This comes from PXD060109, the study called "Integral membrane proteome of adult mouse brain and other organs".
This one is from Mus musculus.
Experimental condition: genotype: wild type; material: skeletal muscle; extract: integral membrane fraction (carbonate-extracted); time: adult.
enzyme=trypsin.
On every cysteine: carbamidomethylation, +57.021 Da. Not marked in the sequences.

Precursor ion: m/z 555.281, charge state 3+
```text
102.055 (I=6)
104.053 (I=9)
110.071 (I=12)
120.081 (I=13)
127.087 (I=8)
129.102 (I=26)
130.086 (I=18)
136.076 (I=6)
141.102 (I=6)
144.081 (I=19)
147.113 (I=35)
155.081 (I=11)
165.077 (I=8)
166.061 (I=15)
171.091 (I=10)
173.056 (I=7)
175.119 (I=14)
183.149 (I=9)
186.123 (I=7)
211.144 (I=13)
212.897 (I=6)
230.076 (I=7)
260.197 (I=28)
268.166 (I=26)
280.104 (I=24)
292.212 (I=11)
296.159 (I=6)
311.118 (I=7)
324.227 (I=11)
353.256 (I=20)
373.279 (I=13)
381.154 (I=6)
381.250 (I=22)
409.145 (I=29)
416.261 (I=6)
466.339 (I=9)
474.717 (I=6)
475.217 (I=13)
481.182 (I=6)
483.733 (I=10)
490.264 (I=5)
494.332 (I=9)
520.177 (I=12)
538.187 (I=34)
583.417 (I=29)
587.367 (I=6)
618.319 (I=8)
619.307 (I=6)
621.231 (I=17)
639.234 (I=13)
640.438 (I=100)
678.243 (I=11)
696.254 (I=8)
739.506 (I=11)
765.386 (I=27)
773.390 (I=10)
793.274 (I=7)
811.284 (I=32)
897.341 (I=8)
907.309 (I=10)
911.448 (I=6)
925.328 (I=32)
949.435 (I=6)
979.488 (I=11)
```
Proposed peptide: (+27.99)-HNEETGDNVGPLIIK, probability 85%; else other, probability 15%
Molecular formula: C71H114N20O26; Cleavages seen: 13 of 14; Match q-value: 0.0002; Source protein: CDGSH iron-sulfur domain-containing protein 1 (Cisd1, Q91WS0); Organism: Mus musculus; Measured neutral mass: 1662.821 Da; Order not fixed by the main ion series: P11-L12
Assignments:
102.055	immonium E
110.071	immonium H
127.087	internal-GP-CO
129.102	y1-H2O
130.086	y1-NH3
147.113	y1
155.081	internal-GP
166.061	b1
173.056	internal-GD
183.149	internal-PL-CO
211.144	internal-PL
230.076	internal-DN
260.197	y2
268.166	internal-GPL
280.104	b2
292.212	y5²⁺
311.118	b5-H2O²⁺
324.227	internal-PLI
373.279	y3
381.154	a3
381.250	internal-GPLI
409.145	b3
520.177	b4-H2O
538.187	b4
583.417	y5
621.231	b5-H2O
639.234	b5
640.438	y6
678.243	b6-H2O
696.254	b6
739.506	y7
793.274	b7-H2O
811.284	b7
907.309	b8-H2O
925.328	b8